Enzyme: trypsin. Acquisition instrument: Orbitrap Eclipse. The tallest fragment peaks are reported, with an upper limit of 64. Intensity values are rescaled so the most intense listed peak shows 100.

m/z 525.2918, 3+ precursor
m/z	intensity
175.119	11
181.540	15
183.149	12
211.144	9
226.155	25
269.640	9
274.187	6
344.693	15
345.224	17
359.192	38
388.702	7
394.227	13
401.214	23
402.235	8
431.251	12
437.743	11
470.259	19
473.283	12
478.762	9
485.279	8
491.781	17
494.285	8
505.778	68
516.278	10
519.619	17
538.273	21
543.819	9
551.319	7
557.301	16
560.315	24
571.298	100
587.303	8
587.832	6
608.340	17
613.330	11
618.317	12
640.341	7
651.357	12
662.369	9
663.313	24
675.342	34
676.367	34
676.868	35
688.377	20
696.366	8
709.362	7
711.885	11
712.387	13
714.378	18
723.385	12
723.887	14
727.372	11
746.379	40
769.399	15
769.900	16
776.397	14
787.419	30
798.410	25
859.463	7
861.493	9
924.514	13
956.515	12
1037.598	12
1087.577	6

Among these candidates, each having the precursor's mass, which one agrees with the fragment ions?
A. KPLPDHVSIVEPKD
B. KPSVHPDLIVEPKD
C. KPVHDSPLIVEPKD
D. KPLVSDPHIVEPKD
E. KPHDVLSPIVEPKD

A: KPLPDHVSIVEPKD. Count of matched b and y ions: 14 for A, 8 for B, 8 for C, 9 for D and 8 for E.

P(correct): 99%
Interpreted peaks: {"226.155": "b2", "344.693": "b6^2", "359.192": "y3", "394.227": "b7^2", "437.743": "b8^2", "485.279": "b9-H2O^2", "494.285": "b9^2", "519.619": "p-NH3^3", "543.819": "b10^2", "551.319": "b5", "587.303": "y5", "608.340": "b11^2", "618.317": "y11^2", "688.377": "b6", "714.378": "y13-H2O^2", "723.385": "y13^2", "723.887": "y13^2 isotope", "787.419": "y7"}